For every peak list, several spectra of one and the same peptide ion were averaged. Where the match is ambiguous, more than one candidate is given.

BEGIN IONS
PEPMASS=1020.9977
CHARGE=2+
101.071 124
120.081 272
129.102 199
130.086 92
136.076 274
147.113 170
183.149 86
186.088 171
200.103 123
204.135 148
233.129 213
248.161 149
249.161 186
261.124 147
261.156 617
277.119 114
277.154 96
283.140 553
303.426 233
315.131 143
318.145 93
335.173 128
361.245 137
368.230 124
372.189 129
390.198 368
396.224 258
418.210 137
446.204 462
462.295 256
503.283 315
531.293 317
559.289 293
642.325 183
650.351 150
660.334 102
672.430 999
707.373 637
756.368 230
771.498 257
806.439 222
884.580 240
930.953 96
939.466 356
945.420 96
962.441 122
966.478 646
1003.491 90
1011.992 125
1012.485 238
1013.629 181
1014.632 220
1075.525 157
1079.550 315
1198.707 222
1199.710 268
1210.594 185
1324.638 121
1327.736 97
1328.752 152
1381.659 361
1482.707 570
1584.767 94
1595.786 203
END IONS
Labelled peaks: y1 at 147.11, y2 at 204.14, y3 at 261.16, y4 at 390.20, y5 at 503.28, y6 at 650.35, y7 at 707.37, y8 at 806.44, y9 at 966.48, y10 at 1079.55, y11 at 1210.59, y12 at 1324.64, y13 at 1381.66, y14 at 1482.71, y15 at 1595.79, y18++ at 939.47, b2 at 261.12, b3 at 318.15, b4 at 446.20, b5 at 559.29, b6 at 660.33, b9 at 962.44, b10 at 1075.53, y1-H2O at 129.10, y1-NH3 at 130.09, y4-H2O at 372.19, y18-NH3++ at 930.95, b6-H2O at 642.33, b9-NH3 at 945.42, a2 at 233.13, a4 at 418.21, a5 at 531.29, precursor-H2O++ at 1011.99, precursor-NH3++ at 1012.49, internal-GQ at 186.09, internal-PGQ at 283.14, internal-PGQI at 396.22, Imm-Q at 101.07, Imm-F at 120.08, Imm-Y at 136.08
Proposed peptides:
#1 YPGQITGNMIC[Carbamidomethyl]VGFLEGGK (very strong)
Elemental formula: C90H141N23O27S2
Monoisotopic mass: 2039.9809 Da
Explained intensity: 68%

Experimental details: Sample from Escherichia coli. Precursors were fragmented using HCD.